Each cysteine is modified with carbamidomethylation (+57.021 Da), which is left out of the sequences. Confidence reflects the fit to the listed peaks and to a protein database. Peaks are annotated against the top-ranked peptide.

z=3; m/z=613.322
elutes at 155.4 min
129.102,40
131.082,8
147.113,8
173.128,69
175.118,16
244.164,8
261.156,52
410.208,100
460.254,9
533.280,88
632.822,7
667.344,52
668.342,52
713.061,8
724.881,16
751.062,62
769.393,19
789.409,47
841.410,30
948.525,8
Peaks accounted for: y1-H2O at 129.10; y3 2+ at 131.08; y1 at 147.11; y3 at 261.16; b6 2+ at 410.21; b8 2+ at 533.28; b10 2+ at 632.82; b11 2+ at 668.34; b12 2+ at 724.88; b13 2+ at 789.41
Sequences that fit: {"YRDRIDVFAQALEGGK": 0.45, "YRDRLDVFAQALEGGK": 0.45}
Precursor neutral mass: 1836.944 Da

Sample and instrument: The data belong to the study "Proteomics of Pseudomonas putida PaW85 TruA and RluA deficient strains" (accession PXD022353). Species sampled: Pseudomonas putida KT2440. Sample details: strain: PaW85 (KT2440 isogenic); material: whole cells; genotype: truA deletion; medium: M9 glucose + casamino acids; time: mid-log phase. Digested with trypsin. What were the spectra measured on? LTQ Orbitrap XL.